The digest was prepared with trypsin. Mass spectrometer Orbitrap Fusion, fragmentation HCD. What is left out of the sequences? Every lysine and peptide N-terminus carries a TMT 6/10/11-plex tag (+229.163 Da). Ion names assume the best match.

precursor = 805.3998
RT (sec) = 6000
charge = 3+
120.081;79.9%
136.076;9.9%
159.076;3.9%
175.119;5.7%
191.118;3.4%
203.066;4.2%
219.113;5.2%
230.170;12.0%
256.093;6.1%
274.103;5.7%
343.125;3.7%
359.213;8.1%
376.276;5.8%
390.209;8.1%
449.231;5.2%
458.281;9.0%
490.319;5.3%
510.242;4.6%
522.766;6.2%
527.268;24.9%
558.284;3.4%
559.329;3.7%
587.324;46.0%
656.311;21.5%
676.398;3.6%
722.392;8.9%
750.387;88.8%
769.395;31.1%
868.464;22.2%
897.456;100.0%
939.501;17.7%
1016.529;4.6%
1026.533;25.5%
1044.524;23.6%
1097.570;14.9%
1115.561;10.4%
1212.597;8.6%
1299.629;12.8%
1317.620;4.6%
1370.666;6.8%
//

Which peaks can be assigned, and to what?
* 175.119 = y1 +R
* 390.209 = y3 +TN
* 527.268 = y4 +H
* 656.311 = y5 +E
* 769.395 = y6 +I
* 868.464 = y7 +V
* 939.501 = y8 +A
* 1026.533 = y9 +S
* 1097.570 = y10 +A
* 1212.597 = y11 +D
* 1299.629 = y12 +S
* 1370.666 = y13 +A
* 359.213 = b1 +E
* 458.281 = b2 +V
* 587.324 = b3 +E
* 750.387 = b4 +Y
* 897.456 = b5 +F
* 1044.524 = b6 +F
* 1115.561 = b7 +A
* 1317.620 = b9 +SD
* 510.242 = y4-NH3
* 559.329 = a3
* 722.392 = a4
* 1016.529 = a6
* 159.076 = int AS
* 191.118 = int FA-CO
* 203.066 = int SD
* 219.113 = int FA
* 256.093 = int ASD-H2O
* 274.103 = int ASD
* 120.081 = Imm-F
* 136.076 = Imm-Y
* 230.170 = cleaved tag

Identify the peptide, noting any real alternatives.
EVEYFFASDASAVIEHTNR
ID confidence: 99%

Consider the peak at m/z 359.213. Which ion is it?
You are looking at b1 at m/z 359.213, which corresponds to the first residue (E), charge 1+.

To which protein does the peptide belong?
glutamine--fructose-6-phosphate transaminase (isomerizing) (Gfat1, Q9Y093), residues 267 to 285; number of other genes with the same peptide: 1.